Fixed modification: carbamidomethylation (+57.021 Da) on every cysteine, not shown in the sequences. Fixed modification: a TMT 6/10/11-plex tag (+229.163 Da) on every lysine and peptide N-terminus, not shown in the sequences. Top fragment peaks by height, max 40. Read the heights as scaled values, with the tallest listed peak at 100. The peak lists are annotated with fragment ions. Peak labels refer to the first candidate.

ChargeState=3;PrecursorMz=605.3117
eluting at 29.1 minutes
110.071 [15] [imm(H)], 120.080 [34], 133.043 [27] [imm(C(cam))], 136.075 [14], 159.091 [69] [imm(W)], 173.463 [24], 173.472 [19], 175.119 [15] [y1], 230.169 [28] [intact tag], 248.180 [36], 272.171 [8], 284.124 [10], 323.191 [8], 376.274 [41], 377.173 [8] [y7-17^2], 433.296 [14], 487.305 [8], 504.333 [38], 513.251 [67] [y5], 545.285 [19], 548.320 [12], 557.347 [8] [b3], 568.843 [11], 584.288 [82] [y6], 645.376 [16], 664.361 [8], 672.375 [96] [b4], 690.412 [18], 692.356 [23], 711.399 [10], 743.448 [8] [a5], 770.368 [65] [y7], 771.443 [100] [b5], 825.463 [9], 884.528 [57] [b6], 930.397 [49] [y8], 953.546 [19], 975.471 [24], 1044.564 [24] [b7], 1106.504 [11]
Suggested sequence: LDVDVLCWAGGSHR (0.99)
Modified residues: only the fixed ones; Formula: C76[13C]4H125N22[15N]O23S; Precursor mass error: -0.6 ppm; Share of listed intensity explained: 62%; Source protein: Vacuolar protein sorting-associated protein 29 (CTHT_0002370, G0RZB5); Position in protein: 108-121; Precursor neutral mass: 1812.913 Da; Order not fixed by the main ion series: L1-V3, G10-H13

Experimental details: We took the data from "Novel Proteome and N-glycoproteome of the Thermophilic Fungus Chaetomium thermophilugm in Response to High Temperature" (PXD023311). Derived from Thermochaetoides thermophila. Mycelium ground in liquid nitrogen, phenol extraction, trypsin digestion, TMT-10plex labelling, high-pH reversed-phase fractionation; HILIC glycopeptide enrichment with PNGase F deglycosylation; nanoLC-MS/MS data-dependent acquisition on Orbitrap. Experimental condition: strain: CGMCC 3.17990; material: mycelium; medium: CCM medium; time: 3 days growth; temperature: 30, 50 and 55 °C mixed in one TMT set; fraction: 12. The enzyme used for digestion was trypsin. Fragmentation by HCD; spectra measured on Q Exactive Plus.